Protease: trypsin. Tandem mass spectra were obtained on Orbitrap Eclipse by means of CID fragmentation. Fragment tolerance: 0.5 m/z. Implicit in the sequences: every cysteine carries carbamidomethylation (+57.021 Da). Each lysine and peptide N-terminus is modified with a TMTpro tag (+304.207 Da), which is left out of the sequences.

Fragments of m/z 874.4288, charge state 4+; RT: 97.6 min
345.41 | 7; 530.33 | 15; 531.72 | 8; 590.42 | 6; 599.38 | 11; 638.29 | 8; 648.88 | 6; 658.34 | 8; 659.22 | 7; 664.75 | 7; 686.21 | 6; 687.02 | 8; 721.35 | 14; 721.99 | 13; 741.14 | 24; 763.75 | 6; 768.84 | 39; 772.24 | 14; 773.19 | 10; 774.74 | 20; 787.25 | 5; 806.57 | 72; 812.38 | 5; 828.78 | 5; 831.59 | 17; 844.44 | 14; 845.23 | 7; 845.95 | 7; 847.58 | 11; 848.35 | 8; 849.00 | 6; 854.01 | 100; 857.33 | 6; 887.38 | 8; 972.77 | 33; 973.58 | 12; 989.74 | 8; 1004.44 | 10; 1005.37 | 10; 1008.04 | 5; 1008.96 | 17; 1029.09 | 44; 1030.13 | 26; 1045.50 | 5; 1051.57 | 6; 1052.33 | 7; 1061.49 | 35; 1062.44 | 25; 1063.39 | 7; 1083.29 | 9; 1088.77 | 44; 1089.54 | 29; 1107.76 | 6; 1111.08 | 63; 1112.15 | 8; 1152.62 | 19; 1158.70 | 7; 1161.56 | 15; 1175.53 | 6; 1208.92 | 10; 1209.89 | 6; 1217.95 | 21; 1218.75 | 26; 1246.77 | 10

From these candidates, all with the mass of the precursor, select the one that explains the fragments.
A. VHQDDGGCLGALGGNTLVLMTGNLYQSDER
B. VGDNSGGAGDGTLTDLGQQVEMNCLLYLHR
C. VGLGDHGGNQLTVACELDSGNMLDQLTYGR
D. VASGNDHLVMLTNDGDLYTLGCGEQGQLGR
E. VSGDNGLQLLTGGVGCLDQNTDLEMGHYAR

Answer: D
For the b and y ions, the match counts are 2 for A, 8 for B, 2 for C, 19 for D and 3 for E.

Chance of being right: 99%
Fragment matches:
* 345.41 = y3
* 530.33 = y5
* 599.38 = b9^2
* 638.29 = y12^2
* 658.34 = y6
* 721.35 = b11^2
* 772.24 = b12^2
* 787.25 = y7
* 844.44 = y8
* 972.77 = b16^2
* 1004.44 = y9
* 1029.09 = b17^2
* 1061.49 = y10
* 1062.44 = y10 iso1
* 1161.56 = b19^2
* 1217.95 = b20^2